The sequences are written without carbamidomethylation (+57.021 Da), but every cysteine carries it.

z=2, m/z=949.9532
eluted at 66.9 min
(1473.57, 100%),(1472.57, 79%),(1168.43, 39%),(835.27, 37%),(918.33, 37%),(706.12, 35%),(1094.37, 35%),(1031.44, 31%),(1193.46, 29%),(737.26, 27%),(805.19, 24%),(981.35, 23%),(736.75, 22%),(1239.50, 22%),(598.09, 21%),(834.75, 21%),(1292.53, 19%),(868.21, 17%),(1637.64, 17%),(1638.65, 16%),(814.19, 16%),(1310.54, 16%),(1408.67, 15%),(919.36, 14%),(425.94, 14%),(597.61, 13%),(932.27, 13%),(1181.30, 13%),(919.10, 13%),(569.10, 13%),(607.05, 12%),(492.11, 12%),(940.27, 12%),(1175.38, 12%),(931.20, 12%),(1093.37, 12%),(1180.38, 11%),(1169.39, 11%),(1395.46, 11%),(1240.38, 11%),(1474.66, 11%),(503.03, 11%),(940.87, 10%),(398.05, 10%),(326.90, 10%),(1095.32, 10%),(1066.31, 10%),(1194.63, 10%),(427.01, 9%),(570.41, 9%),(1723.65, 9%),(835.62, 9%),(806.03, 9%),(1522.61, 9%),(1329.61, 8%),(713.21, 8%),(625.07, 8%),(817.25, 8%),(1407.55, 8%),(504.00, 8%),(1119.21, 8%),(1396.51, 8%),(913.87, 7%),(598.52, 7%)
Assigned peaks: y4 (492.11) | y5 +D (607.05) | y6 +V (706.12) | y7 +V (805.19) | y8 +L (918.33) | y9 +L (1031.44) | y10 +H (1168.43) | y11 +A (1239.50) | y12 +A (1310.54) | y15²⁺ +SDD (814.19) | b9 (868.21) | b10 +L (981.35) | b11 +L (1094.37) | b12 +V (1193.46) | b13 +V (1292.53) | b15 +DD (1522.61) | b16 +D (1637.64) | y16-NH3 (1723.65) | b8-H2O (713.21) | b12-H2O (1175.38) | prec-H2O²⁺ (940.87) | y7+i (806.03) | b11+i (1095.32) | y10+i (1169.39) | b12+i (1194.63) | y11+i (1240.38) | b16+i (1638.65)
Sequence: TGISDDAAHLLVVDDDSR
Estimated confidence: very high, 99%
Modified residues: none
Matched intensity: 44%
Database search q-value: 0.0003
Residues the ladder does not order: T1-I3, S4-D6, S17-R18

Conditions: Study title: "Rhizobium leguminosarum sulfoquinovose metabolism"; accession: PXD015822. Organism: Rhizobium cf. leguminosarum. Whole-cell lysates in SDS buffer, acetone precipitation, urea/thiourea resuspension, TCEP reduction, chloroacetamide alkylation, overnight trypsin digestion, C18 StageTip cleanup; label-free DDA on LTQ Orbitrap Elite. Conditions of this sample: material: whole cell lysate; treatment: sulfoquinovose. Proteins were proteolysed with trypsin. Instrument and fragmentation method: LTQ Orbitrap Elite, CID. Fragment m/z values are accurate only to about 0.5.